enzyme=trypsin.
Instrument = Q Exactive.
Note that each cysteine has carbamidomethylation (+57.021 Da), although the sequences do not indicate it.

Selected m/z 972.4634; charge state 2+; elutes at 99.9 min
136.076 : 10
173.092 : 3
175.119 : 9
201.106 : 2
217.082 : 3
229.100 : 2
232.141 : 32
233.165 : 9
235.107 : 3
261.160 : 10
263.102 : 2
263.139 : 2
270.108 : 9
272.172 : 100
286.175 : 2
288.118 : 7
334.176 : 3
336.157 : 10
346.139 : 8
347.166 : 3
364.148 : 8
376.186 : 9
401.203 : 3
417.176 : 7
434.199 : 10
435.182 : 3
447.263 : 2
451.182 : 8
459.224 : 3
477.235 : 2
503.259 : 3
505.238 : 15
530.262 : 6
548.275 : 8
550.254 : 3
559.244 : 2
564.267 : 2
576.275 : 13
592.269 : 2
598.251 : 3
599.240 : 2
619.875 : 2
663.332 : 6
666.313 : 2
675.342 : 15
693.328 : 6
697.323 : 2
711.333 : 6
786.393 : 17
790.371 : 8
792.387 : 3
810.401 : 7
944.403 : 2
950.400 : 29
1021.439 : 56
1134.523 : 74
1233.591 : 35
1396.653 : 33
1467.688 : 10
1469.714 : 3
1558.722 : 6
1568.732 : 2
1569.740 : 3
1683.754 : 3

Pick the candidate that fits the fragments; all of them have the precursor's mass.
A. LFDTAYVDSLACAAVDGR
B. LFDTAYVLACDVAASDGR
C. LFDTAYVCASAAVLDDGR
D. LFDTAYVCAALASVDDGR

Best fit: B
Tally of matched b and y ions: 15 for A, 22 for B, 15 for C and 15 for D.

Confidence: firm, 99%
Ions assigned:
m/z 136.08: immonium Y
m/z 173.09: int(TA)
m/z 175.12: y1
m/z 217.08: int(DT)
m/z 232.14: y2
m/z 233.17: a2
m/z 235.11: int(AY)
m/z 261.16: b2
m/z 263.10: int(FD)
m/z 263.14: int(YV)
m/z 270.11: int(DTA-H2O)
m/z 288.12: int(DTA)
m/z 334.18: int(AYV)
m/z 336.16: int(TAY)
m/z 346.14: int(FDT-H2O)
m/z 347.17: y3
m/z 364.15: int(FDT)
m/z 376.19: b3
m/z 417.18: y4-NH3
m/z 434.20: y4
m/z 447.26: int(AYVL)
m/z 451.18: int(DTAY)
m/z 459.22: b4-H2O
m/z 477.24: b4
m/z 505.24: y5
m/z 530.26: b5-H2O
m/z 548.28: b5
m/z 559.24: y6-NH3
m/z 576.28: y6
m/z 675.34: y7
m/z 693.33: b6-H2O
m/z 711.33: b6
m/z 790.37: y8
m/z 792.39: b7-H2O
m/z 810.40: b7
m/z 950.40: y9
m/z 1021.44: y10
m/z 1134.52: y11
m/z 1233.59: y12
m/z 1396.65: y13
m/z 1467.69: y14
m/z 1568.73: y15
m/z 1569.74: y15 13C
m/z 1683.75: y16